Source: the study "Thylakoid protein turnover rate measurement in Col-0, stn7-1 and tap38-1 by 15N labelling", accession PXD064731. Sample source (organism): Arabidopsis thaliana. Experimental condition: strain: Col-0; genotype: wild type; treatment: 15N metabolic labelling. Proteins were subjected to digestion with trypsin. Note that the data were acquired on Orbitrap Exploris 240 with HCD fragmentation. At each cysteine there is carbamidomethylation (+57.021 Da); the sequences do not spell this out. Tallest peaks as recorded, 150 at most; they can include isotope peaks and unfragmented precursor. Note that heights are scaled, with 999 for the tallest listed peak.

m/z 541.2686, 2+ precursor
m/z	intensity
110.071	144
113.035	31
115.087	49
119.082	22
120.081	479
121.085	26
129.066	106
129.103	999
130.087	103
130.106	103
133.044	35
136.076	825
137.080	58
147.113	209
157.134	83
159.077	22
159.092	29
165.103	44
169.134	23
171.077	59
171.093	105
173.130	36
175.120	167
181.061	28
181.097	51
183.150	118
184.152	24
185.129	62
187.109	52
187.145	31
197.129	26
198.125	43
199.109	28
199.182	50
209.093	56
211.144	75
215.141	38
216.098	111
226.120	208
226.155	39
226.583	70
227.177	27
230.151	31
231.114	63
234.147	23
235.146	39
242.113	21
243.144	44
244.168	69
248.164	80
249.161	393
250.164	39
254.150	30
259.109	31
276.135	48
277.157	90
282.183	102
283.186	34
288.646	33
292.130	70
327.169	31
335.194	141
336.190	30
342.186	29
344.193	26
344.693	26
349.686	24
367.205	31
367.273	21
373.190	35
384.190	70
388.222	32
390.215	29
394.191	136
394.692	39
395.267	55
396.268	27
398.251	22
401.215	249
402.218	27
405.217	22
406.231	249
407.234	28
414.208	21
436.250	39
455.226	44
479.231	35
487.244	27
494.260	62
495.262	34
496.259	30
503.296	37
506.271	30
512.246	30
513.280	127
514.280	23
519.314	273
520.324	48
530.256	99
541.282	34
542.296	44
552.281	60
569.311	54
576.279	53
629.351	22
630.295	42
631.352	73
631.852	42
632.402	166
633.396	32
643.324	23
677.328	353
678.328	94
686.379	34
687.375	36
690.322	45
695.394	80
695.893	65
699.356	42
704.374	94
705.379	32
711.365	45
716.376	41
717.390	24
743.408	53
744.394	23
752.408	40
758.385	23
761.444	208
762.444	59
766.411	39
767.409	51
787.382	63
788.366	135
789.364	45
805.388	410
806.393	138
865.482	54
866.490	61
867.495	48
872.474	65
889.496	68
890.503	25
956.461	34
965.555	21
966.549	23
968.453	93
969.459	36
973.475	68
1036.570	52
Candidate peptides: {"LYQFEPER": "very strong, 99%"}
Molecular formula: C50H72N12O15
Share of listed intensity explained: 35%
Cleavages seen: 6 of 7
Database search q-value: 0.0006
Observed mass: 1080.523 Da
Peak identities: imm Y (136.076); imm F (120.081); y6 (805.388); a2 (249.161); y5 (677.328); y3 (401.215); y1 (175.120); y6 M+1 (806.393); y6-18^2 (394.191); y6-17 (788.366); y4 (530.256); y5 M+1 (678.328); y7 (968.453); b2 (277.157); y3-17 (384.190); y6-18 (787.382); b4 (552.281); imm Y M+1 (137.080); y6-17 M+1 (789.364); a2 M+1 (250.164); y6-18^2 M+1 (394.692); y7 M+1 (969.459); y4-18 (512.246); y3 M+1 (402.218); imm F M+1 (121.085); b3 (405.217)